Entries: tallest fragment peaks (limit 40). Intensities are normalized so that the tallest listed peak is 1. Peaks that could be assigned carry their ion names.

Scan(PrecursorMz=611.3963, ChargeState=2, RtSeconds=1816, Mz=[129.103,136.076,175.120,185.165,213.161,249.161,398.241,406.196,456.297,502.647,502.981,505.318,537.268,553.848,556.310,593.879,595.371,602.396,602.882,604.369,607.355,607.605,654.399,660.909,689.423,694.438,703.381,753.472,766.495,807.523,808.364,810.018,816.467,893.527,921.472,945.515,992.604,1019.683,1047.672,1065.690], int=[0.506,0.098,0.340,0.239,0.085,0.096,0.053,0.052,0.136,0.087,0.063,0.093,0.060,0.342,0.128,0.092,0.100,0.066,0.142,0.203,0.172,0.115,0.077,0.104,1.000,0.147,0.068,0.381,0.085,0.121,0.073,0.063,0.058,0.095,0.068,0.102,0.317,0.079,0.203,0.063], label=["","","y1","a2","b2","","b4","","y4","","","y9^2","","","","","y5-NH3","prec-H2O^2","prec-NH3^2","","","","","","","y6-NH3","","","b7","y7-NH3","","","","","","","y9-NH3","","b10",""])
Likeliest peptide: LVGQLVRPLAR (80%)

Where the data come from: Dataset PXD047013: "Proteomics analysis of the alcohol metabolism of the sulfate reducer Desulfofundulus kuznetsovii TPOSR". organism=Desulfofundulus sp. TPOSR. The sample: strain: TPOSR (DSM 110707); genome: GCF_011393055.1; material: cells; treatment: lactate (20 mM) as electron donor; time: mid-exponential phase. The proteins had been digested by trypsin. The instrument was Orbitrap Exploris 480, and the fragmentation method was HCD.